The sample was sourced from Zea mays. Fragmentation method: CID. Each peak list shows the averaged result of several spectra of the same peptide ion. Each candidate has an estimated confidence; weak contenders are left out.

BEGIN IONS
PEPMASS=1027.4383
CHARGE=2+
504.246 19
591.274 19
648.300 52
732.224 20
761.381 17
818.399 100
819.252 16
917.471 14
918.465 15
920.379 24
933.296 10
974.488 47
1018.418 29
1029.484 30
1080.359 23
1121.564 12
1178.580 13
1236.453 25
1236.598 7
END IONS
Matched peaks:
- 818.399: y10
- 648.300: y8
- 974.488: y12
- 1018.418: prec-H2O²⁺
- 1236.453: b13
- 920.379: y21²⁺
- 1080.359: b11
- 732.224: b7
- 504.246: y6
- 591.274: y7
- 761.381: y9
- 819.252: b8
- 918.465: y11 iso1
- 917.471: y11
- 1178.580: y14
- 1121.564: y13
- 933.296: b10
Proposed sequence: VDN(deam)GDDDSGGFGVGLGSTGGGGR
Conf.: confident, 99%
Competing matches: none
Modifications: deamidation on N3
Calculated mass: 2052.8621 Da
Cleavages seen: 12 of 22
Stretches of unproven order: V1-D2, N3-D7, T18-R23